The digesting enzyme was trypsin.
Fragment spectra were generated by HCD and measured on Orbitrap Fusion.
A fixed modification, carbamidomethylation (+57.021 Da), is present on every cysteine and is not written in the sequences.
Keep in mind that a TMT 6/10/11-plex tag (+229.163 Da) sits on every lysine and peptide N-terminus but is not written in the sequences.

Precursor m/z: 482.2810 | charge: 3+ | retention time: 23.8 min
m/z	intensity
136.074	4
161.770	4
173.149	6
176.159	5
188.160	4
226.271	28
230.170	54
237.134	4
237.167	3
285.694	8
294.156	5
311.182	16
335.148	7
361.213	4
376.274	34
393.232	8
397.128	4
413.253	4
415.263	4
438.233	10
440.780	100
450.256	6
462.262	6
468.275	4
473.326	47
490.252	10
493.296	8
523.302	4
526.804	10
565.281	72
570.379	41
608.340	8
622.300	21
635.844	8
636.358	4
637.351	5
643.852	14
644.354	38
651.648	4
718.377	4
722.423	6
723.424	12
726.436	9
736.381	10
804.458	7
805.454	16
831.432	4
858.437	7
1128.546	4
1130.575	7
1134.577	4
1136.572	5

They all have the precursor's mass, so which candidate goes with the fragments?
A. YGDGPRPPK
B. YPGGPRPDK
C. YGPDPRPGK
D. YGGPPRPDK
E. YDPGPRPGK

Answer: A

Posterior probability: 0.99
Identified fragments:
- immonium Y, 136.074
- cleaved tag, 230.170
- y2(2+), 237.167
- y3(2+), 285.694
- internal GPR, 311.182
- y1, 376.274
- b1, 393.232
- b6(2+), 438.233
- y6(2+), 440.780
- b2, 450.256
- y2, 473.326
- y8(2+), 526.804
- b3, 565.281
- y3, 570.379
- b4, 622.300